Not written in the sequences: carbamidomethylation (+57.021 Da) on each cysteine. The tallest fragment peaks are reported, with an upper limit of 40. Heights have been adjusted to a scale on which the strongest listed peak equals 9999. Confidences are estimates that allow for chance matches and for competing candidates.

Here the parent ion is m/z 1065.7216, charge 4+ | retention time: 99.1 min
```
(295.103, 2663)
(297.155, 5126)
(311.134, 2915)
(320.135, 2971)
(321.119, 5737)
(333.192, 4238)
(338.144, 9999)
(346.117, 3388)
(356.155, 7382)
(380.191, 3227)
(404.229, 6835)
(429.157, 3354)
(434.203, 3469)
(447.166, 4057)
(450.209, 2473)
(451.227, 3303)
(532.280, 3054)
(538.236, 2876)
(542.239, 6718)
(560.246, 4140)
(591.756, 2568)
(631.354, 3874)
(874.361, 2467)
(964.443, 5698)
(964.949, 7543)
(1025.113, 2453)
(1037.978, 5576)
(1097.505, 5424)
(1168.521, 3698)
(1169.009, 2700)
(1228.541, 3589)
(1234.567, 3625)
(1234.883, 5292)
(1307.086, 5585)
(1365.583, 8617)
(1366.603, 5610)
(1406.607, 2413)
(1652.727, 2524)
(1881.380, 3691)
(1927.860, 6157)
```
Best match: ANCTLPGAATGCSTANTFENFFPTNHIHMGYMDVQAWK
Probability: 90%
Modifications: only the fixed ones
Calculated monoisotopic mass: 4258.8758 Da
Mass error: -4.3 ppm
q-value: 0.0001
Protein match: Alginate export domain-containing protein (NITMOv2_4425, A0A0K2GIM6)
Protein positions: 423-460
Precursor neutral mass: 4258.857 Da
Interpreted peaks:
333.192 → y2
404.229 → y3
532.280 → y4
631.354 → y5
1097.505 → y9
1228.541 → y10
1365.583 → y11
1927.860 → y16
964.443 → y16²⁺
1037.978 → y17²⁺
1168.521 → y19²⁺
346.117 → b3
447.166 → b4
560.246 → b5
429.157 → b4-H2O
542.239 → b5-H2O
297.155 → internal PGAA
434.203 → internal ANTF
450.209 → internal PTNH
964.949 → y16²⁺+i

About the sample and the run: Sampled organism(s): Nitrospira moscoviensis. The sample: run type: fraction series; strain: M-1; genome: NZ_CP011801.1; material: cells; medium: NOB mineral salts medium with nitrite; setting: membrane bioreactor, steady state; extract: soluble protein fraction, high pH reversed-phase fractionated; fraction: high pH fraction 7. The sample was digested using trypsin. Instrument | Q Exactive.